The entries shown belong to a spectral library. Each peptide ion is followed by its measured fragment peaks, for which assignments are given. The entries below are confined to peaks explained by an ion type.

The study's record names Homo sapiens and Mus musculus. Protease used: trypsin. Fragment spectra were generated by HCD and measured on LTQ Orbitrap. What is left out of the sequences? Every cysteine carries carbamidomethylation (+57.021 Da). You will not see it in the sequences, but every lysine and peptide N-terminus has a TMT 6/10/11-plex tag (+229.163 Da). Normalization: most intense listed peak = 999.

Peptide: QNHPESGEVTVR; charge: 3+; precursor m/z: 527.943
110.071 534 H immonium
158.092 96 y1-NH3
173.128 68 int. VT-CO
175.119 454 y1
183.113 43 int. VT-H2O
187.071 60 int. GE
199.107 347 int. PE-CO
201.123 89 int. VT
227.102 215 int. PE
230.170 322 whole tag
257.161 63 y2-NH3
274.103 111 int. ESG
274.187 67 y2
286.140 44 int. GEV
305.169 109 b3²⁺
314.135 52 int. PES
330.234 144 a1
358.209 60 y3-NH3
358.229 504 b1
375.235 81 y3
418.217 48 b5²⁺
444.277 270 a2
472.272 999 b2
474.303 185 y4
500.198 77 int. PESGE
554.764 89 b8²⁺
581.336 559 a3
592.304 110 b3-NH3
603.346 45 y5
609.331 432 b3
660.367 186 y6
729.388 42 y7-H2O
747.399 723 y7
858.430 183 y8-H2O
876.441 525 y8
973.494 350 y9
Certainty: 99%

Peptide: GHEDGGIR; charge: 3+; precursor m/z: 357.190
110.071 999 H immonium
112.087 67 R-NH3 immonium
143.118 109 int. GI-CO
158.092 249 y1-NH3
171.113 35 int. GI
173.056 57 int. DG
175.119 774 y1
212.629 143 b2²⁺
230.077 102 int. DGG
230.170 431 whole tag
259.197 252 a1
271.176 86 y2-NH3
287.192 723 b1
288.203 64 y2
328.198 50 y3-NH3
334.664 47 b4²⁺
345.224 69 y3
385.219 81 y4-NH3
396.256 447 a2
402.246 457 y4
424.251 350 b2
499.267 36 y5-H2O
517.272 143 y5
628.304 44 y6-H2O
646.314 64 y6
Certainty: 99%